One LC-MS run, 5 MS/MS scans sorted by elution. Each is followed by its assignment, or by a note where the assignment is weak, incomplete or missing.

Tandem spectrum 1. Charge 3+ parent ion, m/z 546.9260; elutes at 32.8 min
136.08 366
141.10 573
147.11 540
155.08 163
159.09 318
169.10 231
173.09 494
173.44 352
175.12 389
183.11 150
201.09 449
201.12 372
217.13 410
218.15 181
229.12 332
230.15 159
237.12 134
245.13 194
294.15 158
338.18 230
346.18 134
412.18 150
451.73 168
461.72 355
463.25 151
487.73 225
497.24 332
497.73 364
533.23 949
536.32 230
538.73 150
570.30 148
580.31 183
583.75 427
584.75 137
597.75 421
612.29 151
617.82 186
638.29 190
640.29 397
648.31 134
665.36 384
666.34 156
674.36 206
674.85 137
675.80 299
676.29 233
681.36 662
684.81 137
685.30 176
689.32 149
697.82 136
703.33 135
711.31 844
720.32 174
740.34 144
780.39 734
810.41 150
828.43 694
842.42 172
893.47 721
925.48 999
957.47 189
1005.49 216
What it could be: none found

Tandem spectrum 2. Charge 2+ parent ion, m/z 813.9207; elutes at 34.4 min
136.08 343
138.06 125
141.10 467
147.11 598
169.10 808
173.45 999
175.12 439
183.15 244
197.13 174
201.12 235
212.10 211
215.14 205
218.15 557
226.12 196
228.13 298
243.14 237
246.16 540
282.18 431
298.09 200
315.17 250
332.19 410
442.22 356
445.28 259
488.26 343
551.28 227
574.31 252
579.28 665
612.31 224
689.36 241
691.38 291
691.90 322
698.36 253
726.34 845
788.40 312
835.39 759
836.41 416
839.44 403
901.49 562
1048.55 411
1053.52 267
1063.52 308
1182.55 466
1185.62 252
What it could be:
- [Delta:H(2)C(2)]-AALC[Carbamidomethyl]HFIVDELNAK (prob. 90%)
Cleavages seen: 12 of 13
Protein: Beta-soluble NSF attachment protein (Napb, P28663)
Location: 209-222
Protein's organism: Mus musculus
Matched peaks:
136.08 343 none
138.06 125 none
141.10 467 a_2
147.11 598 y_1
169.10 808 b_2
173.45 999 none
175.12 439 none
183.15 244 none
197.13 174 none
201.12 235 y_2-NH3
212.10 211 none
215.14 205 internal-EL-CO
218.15 557 y_2
226.12 196 none
228.13 298 internal-LN
243.14 237 internal-EL
246.16 540 none
282.18 431 b_3
298.09 200 none
315.17 250 y_3-NH3
332.19 410 y_3
442.22 356 b_4
445.28 259 y_4
488.26 343 none
551.28 227 a_5
574.31 252 none
579.28 665 b_5
612.31 224 none
689.36 241 y_6
691.38 291 none
691.90 322 none
698.36 253 none
726.34 845 b_6
788.40 312 none
835.39 759 none
836.41 416 none
839.44 403 b_7
901.49 562 y_8
1048.55 411 y_9
1053.52 267 b_9
1063.52 308 none
1182.55 466 b_10
1185.62 252 y_10

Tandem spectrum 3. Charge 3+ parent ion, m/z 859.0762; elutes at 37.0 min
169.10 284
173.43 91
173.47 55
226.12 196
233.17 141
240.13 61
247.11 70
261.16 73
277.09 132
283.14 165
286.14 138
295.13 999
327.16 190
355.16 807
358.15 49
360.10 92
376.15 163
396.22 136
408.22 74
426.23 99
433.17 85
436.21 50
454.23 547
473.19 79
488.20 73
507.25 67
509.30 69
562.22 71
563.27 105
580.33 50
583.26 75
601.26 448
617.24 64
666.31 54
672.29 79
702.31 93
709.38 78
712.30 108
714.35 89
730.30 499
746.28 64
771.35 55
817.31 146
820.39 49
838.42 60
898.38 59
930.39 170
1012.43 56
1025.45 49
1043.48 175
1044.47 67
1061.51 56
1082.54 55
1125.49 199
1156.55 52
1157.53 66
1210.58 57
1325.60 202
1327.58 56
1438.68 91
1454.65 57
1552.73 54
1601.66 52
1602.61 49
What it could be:
- [Delta:H(2)C(2)]-AAGEVM[Oxidation]EPANLLAEEKDEDLLFE (prob. 90%)
Cleavages seen: 11 of 22
Protein: V-type proton ATPase subunit D (Atp6v1d, P57746)
Location: 225-247
Protein's organism: Mus musculus
Matched peaks:
169.10 284 b_2
173.43 91 none
173.47 55 none
226.12 196 b_3
233.17 141 internal-LF-CO
240.13 61 none
247.11 70 internal-VM[Oxidation]
261.16 73 internal-LF
277.09 132 internal-M[Oxidation]E
283.14 165 internal-PAN
286.14 138 internal-GEV
295.13 999 y_2
327.16 190 a_4
355.16 807 b_4
358.15 49 none
360.10 92 internal-DED
376.15 163 internal-EVM[Oxidation]
396.22 136 internal-PANL
408.22 74 y_3
426.23 99 a_5
433.17 85 internal-GEVM[Oxidation]
436.21 50 none
454.23 547 b_5
473.19 79 internal-DEDL
488.20 73 none
507.25 67 none
509.30 69 none
562.22 71 none
563.27 105 none
580.33 50 none
583.26 75 b_6-H2O
601.26 448 b_6
617.24 64 none
666.31 54 b_7-CH4SO
672.29 79 none
702.31 93 a_7
709.38 78 none
712.30 108 b_7-H2O
714.35 89 none
730.30 499 b_7
746.28 64 none
771.35 55 none
817.31 146 none
820.39 49 none
838.42 60 none
898.38 59 b_9
930.39 170 none
1012.43 56 b_10
1025.45 49 none
1043.48 175 none
1044.47 67 none
1061.51 56 y_18++
1082.54 55 none
1125.49 199 none
1156.55 52 none
1157.53 66 none
1210.58 57 none
1325.60 202 none
1327.58 56 none
1438.68 91 b_14
1454.65 57 none
1552.73 54 none
1601.66 52 none
1602.61 49 none

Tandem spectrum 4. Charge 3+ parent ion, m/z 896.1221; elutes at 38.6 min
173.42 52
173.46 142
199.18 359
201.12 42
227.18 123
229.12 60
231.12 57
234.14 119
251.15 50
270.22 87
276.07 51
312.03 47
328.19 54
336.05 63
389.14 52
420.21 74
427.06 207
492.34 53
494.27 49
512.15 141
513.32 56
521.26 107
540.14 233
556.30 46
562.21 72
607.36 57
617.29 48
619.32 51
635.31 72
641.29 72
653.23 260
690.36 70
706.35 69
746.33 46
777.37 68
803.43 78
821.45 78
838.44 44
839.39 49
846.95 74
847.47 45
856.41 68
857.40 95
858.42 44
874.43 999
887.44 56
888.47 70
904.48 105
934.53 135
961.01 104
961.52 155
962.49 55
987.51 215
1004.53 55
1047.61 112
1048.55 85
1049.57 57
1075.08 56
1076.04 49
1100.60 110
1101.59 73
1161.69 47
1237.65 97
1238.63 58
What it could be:
- LIC[Trioxidation]C[Carbamidomethyl]DILDVLDKHLIPAANTGESK (prob. 90%)
Cleavages seen: 17 of 23
Protein: 14-3-3 protein epsilon (Ywhae, P62259)
Location: 95-118
Protein's organism: Mus musculus
Matched peaks:
173.42 52 none
173.46 142 none
199.18 359 a_2
201.12 42 internal-DI-CO
227.18 123 b_2
229.12 60 internal-DI
231.12 57 none
234.14 119 y_2
251.15 50 internal-HL
270.22 87 none
276.07 51 internal-C[Carbamidomethyl]D
312.03 47 internal-C[Trioxidation]C[Carbamidomethyl]
328.19 54 internal-LDV
336.05 63 none
389.14 52 none
420.21 74 y_4
427.06 207 internal-C[Trioxidation]C[Carbamidomethyl]D
492.34 53 none
494.27 49 internal-LDKH
512.15 141 none
513.32 56 none
521.26 107 y_5
540.14 233 internal-IC[Trioxidation]C[Carbamidomethyl]D
556.30 46 none
562.21 72 none
607.36 57 none
617.29 48 y_6-H2O
619.32 51 y_12++
635.31 72 y_6
641.29 72 none
653.23 260 b_5
690.36 70 none
706.35 69 y_7
746.33 46 none
777.37 68 y_8
803.43 78 none
821.45 78 none
838.44 44 y_16-NH3++
839.39 49 none
846.95 74 y_16++
847.47 45 none
856.41 68 y_9-H2O
857.40 95 y_9-NH3
858.42 44 y_23+++
874.43 999 y_9
887.44 56 none
888.47 70 none
904.48 105 y_17++
934.53 135 none
961.01 104 y_18++
961.52 155 none
962.49 55 none
987.51 215 y_10
1004.53 55 none
1047.61 112 none
1048.55 85 none
1049.57 57 none
1075.08 56 y_20++
1076.04 49 none
1100.60 110 y_11
1101.59 73 none
1161.69 47 none
1237.65 97 y_12
1238.63 58 none

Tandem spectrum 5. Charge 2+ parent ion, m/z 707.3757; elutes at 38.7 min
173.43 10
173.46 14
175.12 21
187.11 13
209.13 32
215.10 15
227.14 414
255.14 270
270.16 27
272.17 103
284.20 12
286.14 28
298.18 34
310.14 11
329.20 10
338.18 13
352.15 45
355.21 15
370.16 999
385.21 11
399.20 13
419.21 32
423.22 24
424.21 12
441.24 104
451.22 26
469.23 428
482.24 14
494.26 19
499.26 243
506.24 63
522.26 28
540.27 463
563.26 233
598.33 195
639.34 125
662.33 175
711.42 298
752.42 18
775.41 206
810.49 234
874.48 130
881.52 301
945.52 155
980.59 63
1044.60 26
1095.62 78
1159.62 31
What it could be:
- [Delta:H(2)C(2)]-DLDVAVLVGSM[Oxidation]PR (prob. 85%)
Cleavages seen: 11 of 12
Protein: Malate dehydrogenase, cytoplasmic (Mdh1, P14152)
Location: 80-92
Protein's organism: Mus musculus
Matched peaks:
173.43 10 none
173.46 14 none
175.12 21 y_1
187.11 13 internal-DV-CO
209.13 32 none
215.10 15 internal-DV
227.14 414 a_2
255.14 270 b_2
270.16 27 none
272.17 103 y_2
284.20 12 internal-AVL
286.14 28 internal-DVA
298.18 34 none
310.14 11 none
329.20 10 none
338.18 13 none
352.15 45 b_3-H2O
355.21 15 y_3-CH4SO
370.16 999 b_3
385.21 11 internal-DVAV
399.20 13 none
419.21 32 y_3
423.22 24 none
424.21 12 none
441.24 104 a_4
451.22 26 b_4-H2O
469.23 428 b_4
482.24 14 none
494.26 19 none
499.26 243 y_5-CH4SO
506.24 63 y_4
522.26 28 b_5-H2O
540.27 463 b_5
563.26 233 y_5
598.33 195 y_6-CH4SO
639.34 125 b_6
662.33 175 y_6
711.42 298 y_7-CH4SO
752.42 18 b_7
775.41 206 y_7
810.49 234 y_8-CH4SO
874.48 130 y_8
881.52 301 y_9-CH4SO
945.52 155 y_9
980.59 63 y_10-CH4SO
1044.60 26 y_10
1095.62 78 y_11-CH4SO
1159.62 31 y_11

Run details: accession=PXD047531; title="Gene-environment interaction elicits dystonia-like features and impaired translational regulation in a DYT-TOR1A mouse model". Sample source (organism): Mus musculus. The study tests whether a peripheral nerve crush injury triggers dystonia-like movement in mice carrying the DYT-TOR1A knock-in mutation, compared with wild-type mice. Cortex, striatum and cerebellum from injured and naive animals were profiled by proteomics as part of a multi-omic analysis. Conditions of this sample: material: cerebral cortex; treatment: naive (no nerve injury); fraction: 5. The protease here was trypsin. The measurements used Orbitrap Fusion as the mass spectrometer and HCD for fragmentation.